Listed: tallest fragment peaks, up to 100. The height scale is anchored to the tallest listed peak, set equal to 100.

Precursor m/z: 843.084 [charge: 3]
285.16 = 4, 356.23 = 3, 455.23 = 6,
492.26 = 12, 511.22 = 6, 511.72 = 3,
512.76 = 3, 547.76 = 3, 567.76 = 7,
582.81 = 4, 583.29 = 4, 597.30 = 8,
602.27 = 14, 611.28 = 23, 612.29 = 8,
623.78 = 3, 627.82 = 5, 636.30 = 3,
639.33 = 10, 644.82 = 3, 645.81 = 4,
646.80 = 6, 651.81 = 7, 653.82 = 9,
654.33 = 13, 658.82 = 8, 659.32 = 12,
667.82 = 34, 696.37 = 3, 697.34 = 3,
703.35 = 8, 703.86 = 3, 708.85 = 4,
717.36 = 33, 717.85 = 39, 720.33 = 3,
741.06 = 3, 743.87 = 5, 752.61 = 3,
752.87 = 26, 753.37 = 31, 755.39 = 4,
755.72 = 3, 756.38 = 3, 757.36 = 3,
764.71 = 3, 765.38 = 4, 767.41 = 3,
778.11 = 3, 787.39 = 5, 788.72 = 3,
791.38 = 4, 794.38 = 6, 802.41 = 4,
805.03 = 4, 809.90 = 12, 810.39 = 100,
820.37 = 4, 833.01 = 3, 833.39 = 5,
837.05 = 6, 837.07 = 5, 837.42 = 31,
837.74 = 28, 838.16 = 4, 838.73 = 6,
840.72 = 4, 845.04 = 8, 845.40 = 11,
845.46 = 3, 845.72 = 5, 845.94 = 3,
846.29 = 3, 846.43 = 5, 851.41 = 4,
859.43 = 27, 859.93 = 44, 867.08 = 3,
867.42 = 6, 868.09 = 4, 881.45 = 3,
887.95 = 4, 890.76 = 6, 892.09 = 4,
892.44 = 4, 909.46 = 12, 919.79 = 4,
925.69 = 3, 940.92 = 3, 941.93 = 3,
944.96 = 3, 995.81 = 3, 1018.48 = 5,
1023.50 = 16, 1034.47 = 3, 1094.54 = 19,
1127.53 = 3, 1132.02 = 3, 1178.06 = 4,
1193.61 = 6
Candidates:
- SYFKDHDQISIVANVGNFSMVR: secure, 99%
PTMs: none
Formula: C112H171N31O34S
Precursor neutral mass: 2526.230 Da
Peak assignments:
ion	m/z
y7	810.39
b15++ M+1	859.93
b12++ M+1	717.85
b11++	667.82
b12++	717.36
y6	753.37
b15++	859.43
b13++	752.87
b10++	611.28
y10	1094.54
y9	1023.50
b10-H2O++	602.27
y8	909.46
b14++	809.90
b11-H2O++ M+1	659.32
y4	492.26
y5	639.33
y11++	597.30
b11-H2O++	658.82
b9++	567.76
b8++	511.22
y11	1193.61
b18++	1018.48
b13-H2O++	743.87
b16++	887.95
internal VAN	285.16
b20++	1127.53
b17++	944.96

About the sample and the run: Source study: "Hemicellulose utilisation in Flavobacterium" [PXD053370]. Organism of origin: Flavobacterium sp. F52. Sample details: strain: DSM2064 (UW101); material: whole cells; medium: minimal A medium with xyloglucan. Cleavage enzyme: trypsin. Spectra were acquired on Orbitrap Fusion.